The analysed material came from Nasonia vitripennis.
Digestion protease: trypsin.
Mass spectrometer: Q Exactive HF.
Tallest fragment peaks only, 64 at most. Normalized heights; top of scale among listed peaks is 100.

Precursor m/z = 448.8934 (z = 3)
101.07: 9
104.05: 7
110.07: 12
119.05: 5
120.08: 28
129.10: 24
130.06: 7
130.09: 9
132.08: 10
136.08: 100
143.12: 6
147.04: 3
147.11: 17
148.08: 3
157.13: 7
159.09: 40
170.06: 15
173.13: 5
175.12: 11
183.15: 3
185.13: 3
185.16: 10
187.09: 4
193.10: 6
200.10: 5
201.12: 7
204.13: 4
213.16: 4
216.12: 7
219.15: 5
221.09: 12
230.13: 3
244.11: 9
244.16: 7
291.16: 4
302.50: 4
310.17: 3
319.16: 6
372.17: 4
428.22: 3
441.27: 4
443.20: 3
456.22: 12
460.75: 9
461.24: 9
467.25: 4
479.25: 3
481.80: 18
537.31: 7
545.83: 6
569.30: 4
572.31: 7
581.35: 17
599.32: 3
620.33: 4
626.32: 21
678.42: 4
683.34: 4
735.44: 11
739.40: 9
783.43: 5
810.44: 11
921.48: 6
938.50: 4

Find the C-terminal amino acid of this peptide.
It is lysine (K).

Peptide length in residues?
Residue count: 12.

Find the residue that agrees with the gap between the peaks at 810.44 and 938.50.
That is a gap of 128.06, so it matches glutamine (Q) (residue mass 128.06).

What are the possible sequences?
  YGWQAIGIHGDK - 0.99

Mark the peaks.
136.08 imm. Y; 159.09 imm. W; 129.10 y1-18; 626.32 y6; 147.11 y1; 221.09 b2; 456.22 y4; 110.07 imm. H; 810.44 y8; 460.75 y9-18^2+; 130.09 y1-17; 244.11 internal GW; 101.07 imm. Q; 739.40 y7; 461.24 y9-17^2+; 157.13 internal AI-28; 193.10 a2; 319.16 y3; 921.48 y9-17; 200.10 internal QA; 569.30 y5; 938.50 y9; 372.17 internal GWQ; 443.20 internal GWQA; 185.13 internal AI

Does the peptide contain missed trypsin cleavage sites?
The peptide contains none.

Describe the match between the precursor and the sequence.
Calculated m/z: 448.8947; error: -2.9 ppm.

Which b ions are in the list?
b2.